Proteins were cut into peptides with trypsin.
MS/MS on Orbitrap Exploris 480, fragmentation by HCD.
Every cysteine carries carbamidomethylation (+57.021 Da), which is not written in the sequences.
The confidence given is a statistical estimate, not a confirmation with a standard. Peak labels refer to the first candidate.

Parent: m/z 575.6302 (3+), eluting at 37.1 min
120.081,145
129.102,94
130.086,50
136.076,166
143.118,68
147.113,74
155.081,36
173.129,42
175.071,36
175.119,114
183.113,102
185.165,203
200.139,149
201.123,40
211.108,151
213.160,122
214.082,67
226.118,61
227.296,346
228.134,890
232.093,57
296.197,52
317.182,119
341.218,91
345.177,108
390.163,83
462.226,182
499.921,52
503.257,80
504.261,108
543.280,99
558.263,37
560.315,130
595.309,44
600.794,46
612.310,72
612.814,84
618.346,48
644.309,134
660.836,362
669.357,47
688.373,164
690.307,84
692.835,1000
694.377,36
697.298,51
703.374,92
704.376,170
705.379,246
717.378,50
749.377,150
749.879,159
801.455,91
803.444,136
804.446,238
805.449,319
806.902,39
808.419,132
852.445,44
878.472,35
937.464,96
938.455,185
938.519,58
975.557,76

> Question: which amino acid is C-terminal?
R, arginine.

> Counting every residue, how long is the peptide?
Its length is 15 residues.

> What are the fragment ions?
* 175.119 = y1
* 560.315 = y5
* 688.373 = y6
* 801.455 = y7
* 938.519 = y8
* 543.280 = y9^2+
* 600.794 = y10^2+
* 644.309 = y11^2+
* 692.835 = y12^2+
* 462.226 = y12^3+
* 749.377 = y13^2+
* 499.921 = y13^3+
* 228.134 = b2
* 341.218 = b3
* 612.310 = y11-64^2+
* 660.836 = y12-64^2+
* 717.378 = y13-64^2+
* 211.108 = b2-17
* 200.139 = a2
* 697.298 = internal PSDM(+15.99)HI
* 612.814 = y11-64^2+ M+1
* 749.879 = y13^2+ M+1

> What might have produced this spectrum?
LNLPSDM(+15.99)HIQGLQSR
Confidence in the match: confident